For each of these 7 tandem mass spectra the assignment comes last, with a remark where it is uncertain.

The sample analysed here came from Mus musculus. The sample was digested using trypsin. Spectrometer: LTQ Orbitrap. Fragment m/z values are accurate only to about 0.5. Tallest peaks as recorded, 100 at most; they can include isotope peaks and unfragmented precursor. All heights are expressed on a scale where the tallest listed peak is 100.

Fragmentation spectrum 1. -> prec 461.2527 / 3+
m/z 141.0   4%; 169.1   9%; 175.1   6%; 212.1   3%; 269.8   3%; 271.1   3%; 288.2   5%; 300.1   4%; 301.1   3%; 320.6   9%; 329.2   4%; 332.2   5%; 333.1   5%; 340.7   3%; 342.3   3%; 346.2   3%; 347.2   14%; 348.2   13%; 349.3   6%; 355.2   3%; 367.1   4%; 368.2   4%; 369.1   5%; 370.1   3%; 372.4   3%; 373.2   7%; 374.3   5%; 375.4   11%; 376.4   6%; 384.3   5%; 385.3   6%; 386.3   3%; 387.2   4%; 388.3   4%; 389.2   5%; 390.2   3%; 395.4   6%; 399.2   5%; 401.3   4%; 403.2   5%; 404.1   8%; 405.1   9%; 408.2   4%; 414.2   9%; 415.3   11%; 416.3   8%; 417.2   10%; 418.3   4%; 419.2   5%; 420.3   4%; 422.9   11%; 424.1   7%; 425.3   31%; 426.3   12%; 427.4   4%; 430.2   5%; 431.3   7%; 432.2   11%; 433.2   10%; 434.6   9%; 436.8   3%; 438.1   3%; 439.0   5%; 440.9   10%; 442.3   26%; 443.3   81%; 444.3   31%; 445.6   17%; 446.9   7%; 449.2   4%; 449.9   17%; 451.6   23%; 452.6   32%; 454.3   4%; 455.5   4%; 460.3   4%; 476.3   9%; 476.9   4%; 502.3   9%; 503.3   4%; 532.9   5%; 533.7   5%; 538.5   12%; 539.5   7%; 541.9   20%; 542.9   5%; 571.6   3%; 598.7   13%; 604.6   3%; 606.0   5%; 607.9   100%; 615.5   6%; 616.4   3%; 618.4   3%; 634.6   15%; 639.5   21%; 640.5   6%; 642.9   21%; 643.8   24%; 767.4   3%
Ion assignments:
mz,ion
288.2,y2 +LR
425.3,y3 +H
538.5,y4 +L
639.5,y5 +T
440.9,y7(2+) +LQ
476.3,y8(2+) +A
541.9,y9(2+) +M
642.9,y11(2+) +AM
169.1,b2 +PA
431.3,b4 +MM
502.3,b5 +A
615.5,b6 +L
422.9,b8(2+) +QT
426.3,y3 isotope
503.3,b5 isotope
616.4,b6 isotope
640.5,y5 isotope
Hits:
- PAMMALQTLHLR [99%]

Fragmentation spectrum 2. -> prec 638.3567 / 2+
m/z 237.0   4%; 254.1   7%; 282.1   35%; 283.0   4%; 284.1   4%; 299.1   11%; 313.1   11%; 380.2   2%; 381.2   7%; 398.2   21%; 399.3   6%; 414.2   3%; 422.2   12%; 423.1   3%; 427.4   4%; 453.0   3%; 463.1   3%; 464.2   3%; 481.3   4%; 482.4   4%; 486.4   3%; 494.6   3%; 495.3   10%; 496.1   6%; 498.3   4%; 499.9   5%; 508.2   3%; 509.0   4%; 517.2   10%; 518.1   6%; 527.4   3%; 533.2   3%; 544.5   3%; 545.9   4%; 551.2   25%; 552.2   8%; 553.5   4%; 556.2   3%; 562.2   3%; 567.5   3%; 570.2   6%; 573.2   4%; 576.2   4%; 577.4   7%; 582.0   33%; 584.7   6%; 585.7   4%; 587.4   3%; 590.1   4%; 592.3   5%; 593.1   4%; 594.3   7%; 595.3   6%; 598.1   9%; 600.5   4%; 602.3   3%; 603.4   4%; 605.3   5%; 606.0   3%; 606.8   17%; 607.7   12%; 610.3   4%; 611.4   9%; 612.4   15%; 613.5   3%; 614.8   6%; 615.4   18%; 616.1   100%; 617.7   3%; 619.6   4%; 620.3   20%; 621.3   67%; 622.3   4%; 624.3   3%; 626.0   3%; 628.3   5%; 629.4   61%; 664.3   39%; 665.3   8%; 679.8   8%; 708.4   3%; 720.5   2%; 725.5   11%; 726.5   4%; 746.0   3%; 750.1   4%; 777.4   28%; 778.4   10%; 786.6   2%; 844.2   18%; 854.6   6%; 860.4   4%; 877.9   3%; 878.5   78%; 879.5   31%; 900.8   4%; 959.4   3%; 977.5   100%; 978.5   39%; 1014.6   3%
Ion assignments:
mz,ion
422.2,y3 +C(cam)SR
551.2,y4 +E
664.3,y5 +L
777.4,y6 +L
878.5,y7 +T
977.5,y8 +V
299.1,b2 +(cam)-LK
398.2,b3 +V
612.4,b5 +TL
725.5,b6 +L
854.6,b7 +E
1014.6,b8 +C(cam)
533.2,y4-H2O
860.4,y7-H2O
959.4,y8-H2O
282.1,b2-NH3
381.2,b3-NH3
481.3,b4-H2O
629.4,parent-H2O(2+)
399.3,b3 isotope
423.1,y3 isotope
552.2,y4 isotope
613.5,b5 isotope
665.3,y5 isotope
726.5,b6 isotope
778.4,y6 isotope
879.5,y7 isotope
978.5,y8 isotope
Hits:
- (cam)-LKVTLLEC(cam)SR [40%]
- LK(cam)VTLLEC(cam)SR [30%]
Localization is not certain.

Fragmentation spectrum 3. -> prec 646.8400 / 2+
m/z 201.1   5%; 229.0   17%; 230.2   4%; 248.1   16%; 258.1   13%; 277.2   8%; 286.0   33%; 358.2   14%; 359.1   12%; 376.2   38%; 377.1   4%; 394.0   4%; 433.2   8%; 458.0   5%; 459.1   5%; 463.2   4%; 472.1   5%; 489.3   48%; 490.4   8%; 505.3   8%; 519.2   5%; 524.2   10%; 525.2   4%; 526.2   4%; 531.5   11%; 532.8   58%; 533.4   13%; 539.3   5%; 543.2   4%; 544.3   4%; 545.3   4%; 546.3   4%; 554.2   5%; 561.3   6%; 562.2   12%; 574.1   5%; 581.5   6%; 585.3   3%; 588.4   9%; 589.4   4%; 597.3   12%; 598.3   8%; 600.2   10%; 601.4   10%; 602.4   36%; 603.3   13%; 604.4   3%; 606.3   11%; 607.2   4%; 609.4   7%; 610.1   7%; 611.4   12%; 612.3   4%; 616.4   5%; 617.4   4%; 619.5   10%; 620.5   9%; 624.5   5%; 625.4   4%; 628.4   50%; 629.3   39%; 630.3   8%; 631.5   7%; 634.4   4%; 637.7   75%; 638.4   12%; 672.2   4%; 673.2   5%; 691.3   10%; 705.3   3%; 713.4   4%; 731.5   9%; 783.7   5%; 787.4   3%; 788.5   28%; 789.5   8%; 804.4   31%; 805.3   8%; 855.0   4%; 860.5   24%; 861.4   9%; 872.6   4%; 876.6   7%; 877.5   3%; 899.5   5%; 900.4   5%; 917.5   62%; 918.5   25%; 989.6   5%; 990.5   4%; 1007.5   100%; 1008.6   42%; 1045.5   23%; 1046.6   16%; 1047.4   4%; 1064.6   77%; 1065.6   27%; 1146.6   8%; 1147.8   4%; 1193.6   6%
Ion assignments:
mz,ion
248.1,y2 +TK
376.2,y3 +Q
489.3,y4 +L
602.4,y5 +L
731.5,y6 +E
860.5,y7 +E
1007.5,y8 +F
1193.6,y9 +E(cam)
597.3,y9(2+)
286.0,b2 +VE(cam)
433.2,b3 +F
562.2,b4 +E
691.3,b5 +E
804.4,b6 +L
917.5,b7 +L
1045.5,b8 +Q
1146.6,b9 +T
585.3,y5-NH3
713.4,y6-H2O
989.6,y8-H2O
588.4,y9-H2O(2+)
544.3,b4-H2O
673.2,b5-H2O
899.5,b7-H2O
258.1,a2
637.7,parent-H2O(2+)
377.1,y3 isotope
490.4,y4 isotope
603.3,y5 isotope
805.3,b6 isotope
861.4,y7 isotope
918.5,b7 isotope
1008.6,y8 isotope
1046.6,b8 isotope
1147.8,b9 isotope
Hits:
- VE(cam)FEELLQTK [45%]

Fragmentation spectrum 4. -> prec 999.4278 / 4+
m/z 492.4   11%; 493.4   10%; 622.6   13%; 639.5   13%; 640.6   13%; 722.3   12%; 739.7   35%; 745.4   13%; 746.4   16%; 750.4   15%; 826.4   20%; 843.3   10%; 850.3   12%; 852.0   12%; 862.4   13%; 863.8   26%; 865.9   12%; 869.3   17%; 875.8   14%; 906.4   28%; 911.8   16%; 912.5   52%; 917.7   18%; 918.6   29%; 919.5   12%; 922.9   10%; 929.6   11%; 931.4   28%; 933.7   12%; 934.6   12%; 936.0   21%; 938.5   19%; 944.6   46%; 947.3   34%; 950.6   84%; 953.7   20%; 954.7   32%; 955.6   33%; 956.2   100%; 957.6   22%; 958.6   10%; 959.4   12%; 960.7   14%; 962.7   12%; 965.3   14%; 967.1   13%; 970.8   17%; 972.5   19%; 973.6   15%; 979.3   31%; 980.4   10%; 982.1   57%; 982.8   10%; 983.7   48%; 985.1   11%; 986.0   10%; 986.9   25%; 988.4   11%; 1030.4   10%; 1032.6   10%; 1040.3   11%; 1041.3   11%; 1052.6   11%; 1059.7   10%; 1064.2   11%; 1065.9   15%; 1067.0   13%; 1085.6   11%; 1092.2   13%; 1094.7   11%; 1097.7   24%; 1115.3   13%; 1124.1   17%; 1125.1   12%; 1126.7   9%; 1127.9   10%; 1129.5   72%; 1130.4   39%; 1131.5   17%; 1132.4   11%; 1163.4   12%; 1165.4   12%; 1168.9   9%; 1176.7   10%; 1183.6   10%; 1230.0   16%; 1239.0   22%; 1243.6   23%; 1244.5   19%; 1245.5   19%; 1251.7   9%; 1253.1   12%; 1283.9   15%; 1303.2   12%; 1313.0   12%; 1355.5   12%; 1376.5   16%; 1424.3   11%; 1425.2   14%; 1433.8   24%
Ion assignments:
mz,ion
745.4,y5
931.4,y6 +W
1032.6,y7 +T
1129.5,y8 +P
1245.5,y19(2+)
1124.1,b19(2+)
1376.5,b23(2+)
1243.6,y9 or b11-H2O
1130.4,y8 isotope
Hits:
- EEHFVGQM(ox)SLSENKHSFQDTQFQNPTWC(cam)DYC(cam)K at M+1 [30%]
- EEHFVGQM(ox)SLSEN(deam)KHSFQDTQFQNPTWC(cam)DYC(cam)K [20%]
A deamidated peptide is hard to tell from a heavier isotope of the unmodified one.

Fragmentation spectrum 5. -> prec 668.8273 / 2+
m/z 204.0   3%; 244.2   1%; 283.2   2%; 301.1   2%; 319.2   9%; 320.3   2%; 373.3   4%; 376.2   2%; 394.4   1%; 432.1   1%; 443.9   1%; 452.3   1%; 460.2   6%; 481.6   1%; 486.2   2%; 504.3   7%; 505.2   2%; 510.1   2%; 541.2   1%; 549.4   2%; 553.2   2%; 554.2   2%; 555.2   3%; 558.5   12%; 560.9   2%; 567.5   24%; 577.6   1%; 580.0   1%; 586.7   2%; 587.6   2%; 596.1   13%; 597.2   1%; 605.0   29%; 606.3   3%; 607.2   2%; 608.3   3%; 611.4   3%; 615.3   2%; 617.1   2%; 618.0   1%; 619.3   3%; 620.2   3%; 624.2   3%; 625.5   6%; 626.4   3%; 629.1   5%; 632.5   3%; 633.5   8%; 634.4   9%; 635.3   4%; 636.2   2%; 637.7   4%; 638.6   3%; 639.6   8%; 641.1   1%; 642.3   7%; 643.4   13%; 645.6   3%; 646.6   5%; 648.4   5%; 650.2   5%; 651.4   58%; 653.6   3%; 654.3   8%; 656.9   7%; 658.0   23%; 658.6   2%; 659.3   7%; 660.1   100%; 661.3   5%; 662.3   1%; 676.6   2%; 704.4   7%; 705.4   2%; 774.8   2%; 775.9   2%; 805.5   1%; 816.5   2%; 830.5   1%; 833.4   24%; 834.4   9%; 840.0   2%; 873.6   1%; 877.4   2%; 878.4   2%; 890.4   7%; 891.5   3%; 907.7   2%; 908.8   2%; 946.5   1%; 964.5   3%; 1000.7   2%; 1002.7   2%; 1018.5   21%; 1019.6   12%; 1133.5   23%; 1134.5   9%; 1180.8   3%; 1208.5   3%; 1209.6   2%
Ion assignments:
mz,ion
204.0,y2 +GK
319.2,y3 +N(deam)
504.3,y5 +GK
633.5,y6 +E
877.4,y8 +PF
964.5,y9 +S
373.3,b3 +RSE
460.2,b4 +S
704.4,b6 +PF
833.4,b7 +E
890.4,b8 +G
1018.5,b9 +K
1133.5,b10 +N(deam)
567.5,b10(2+)
596.1,b11(2+) +G
486.2,y5-H2O
615.3,y6-H2O
558.5,b10-H2O(2+)
660.1,parent-H2O(2+)
505.2,y5 isotope
705.4,b6 isotope
834.4,b7 isotope
891.5,b8 isotope
1019.6,b9 isotope
1134.5,b10 isotope
Hits:
- RSESPFEGKN(deam)GK [99%]

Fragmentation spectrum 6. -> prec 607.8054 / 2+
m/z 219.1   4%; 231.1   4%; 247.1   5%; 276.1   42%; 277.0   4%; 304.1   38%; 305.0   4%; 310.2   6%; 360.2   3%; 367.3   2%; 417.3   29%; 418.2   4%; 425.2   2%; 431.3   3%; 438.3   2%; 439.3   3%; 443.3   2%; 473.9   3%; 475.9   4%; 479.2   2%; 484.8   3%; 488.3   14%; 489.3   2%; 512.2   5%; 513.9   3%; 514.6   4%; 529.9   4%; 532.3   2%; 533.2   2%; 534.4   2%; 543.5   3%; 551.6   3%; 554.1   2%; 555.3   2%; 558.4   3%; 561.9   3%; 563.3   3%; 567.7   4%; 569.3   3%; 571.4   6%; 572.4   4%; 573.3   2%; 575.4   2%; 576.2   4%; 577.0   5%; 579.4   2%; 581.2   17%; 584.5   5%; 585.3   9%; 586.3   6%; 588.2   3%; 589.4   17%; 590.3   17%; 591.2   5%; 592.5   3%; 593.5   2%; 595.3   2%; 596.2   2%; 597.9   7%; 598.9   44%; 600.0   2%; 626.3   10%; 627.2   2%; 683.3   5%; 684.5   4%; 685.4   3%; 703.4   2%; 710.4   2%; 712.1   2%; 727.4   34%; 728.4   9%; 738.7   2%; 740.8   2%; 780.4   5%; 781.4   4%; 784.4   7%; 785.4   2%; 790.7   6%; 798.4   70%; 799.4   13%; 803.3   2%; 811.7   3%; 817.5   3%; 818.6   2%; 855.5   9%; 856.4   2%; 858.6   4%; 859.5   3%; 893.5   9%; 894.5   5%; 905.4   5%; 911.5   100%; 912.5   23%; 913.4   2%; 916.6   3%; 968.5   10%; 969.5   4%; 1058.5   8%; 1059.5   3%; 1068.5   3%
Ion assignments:
mz,ion
310.2,y2 +YK
425.2,y3 +D
512.2,y4 +S
626.3,y5 +N
727.4,y6 +T
798.4,y7 +A
911.5,y8 +L
1058.5,y9 +F
304.1,b2 +(cam)-VF
417.3,b3 +L
488.3,b4 +A
589.4,b5 +T
703.4,b6 +N
905.4,b8 +SD
1068.5,b9 +Y
780.4,y7-H2O
893.5,y8-H2O
571.4,b5-H2O
276.1,a2
598.9,parent-H2O(2+)
418.2,b3 isotope
489.3,b4 isotope
627.2,y5 isotope
728.4,y6 isotope
799.4,y7 isotope
912.5,y8 isotope
1059.5,y9 isotope
Hits:
- (cam)-VFLATNSDYK [75%]

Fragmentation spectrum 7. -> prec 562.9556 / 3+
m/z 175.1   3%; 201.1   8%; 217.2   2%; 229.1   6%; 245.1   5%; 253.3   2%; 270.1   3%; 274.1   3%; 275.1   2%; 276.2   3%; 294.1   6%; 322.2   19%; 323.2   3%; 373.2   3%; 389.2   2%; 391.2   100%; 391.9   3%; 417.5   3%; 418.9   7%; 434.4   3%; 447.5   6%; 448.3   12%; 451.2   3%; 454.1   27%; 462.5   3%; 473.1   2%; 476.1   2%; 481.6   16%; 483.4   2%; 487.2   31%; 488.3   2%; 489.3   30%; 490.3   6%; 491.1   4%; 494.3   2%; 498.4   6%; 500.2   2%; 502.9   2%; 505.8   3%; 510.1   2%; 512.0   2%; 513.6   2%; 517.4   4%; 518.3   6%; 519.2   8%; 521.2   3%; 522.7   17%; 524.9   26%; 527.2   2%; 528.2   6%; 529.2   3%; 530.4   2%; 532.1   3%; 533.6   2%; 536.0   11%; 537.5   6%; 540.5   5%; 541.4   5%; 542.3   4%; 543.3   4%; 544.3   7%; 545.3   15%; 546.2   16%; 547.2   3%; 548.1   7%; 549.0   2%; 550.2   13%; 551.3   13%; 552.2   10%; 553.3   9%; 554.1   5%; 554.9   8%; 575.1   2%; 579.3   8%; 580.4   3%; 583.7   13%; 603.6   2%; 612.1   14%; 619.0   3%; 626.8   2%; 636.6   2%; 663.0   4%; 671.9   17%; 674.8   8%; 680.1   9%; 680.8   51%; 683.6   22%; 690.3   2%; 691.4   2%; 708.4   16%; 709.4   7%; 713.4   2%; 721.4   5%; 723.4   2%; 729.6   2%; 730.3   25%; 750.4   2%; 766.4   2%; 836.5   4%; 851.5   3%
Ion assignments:
mz,ion
322.2,y2 +FR
451.2,y3 +E
579.3,y4 +Q
708.4,y5 +E
836.5,y6 +K
583.7,y9(2+) +SNK
680.8,y10(2+) +H(cam)
454.1,y10(3+)
730.3,y11(2+) +V
487.2,y11(3+)
524.9,y12(3+) +L
229.1,b2 +DL
723.4,b6
851.5,b7 +K
683.6,b11(2+)
201.1,a2
580.4,y4 isotope
709.4,y5 isotope
Hits:
- DLVH(cam)SNKKEQEFR [60%]
- DLVHSNK(cam)KEQEFR [5%]
Localization is not certain.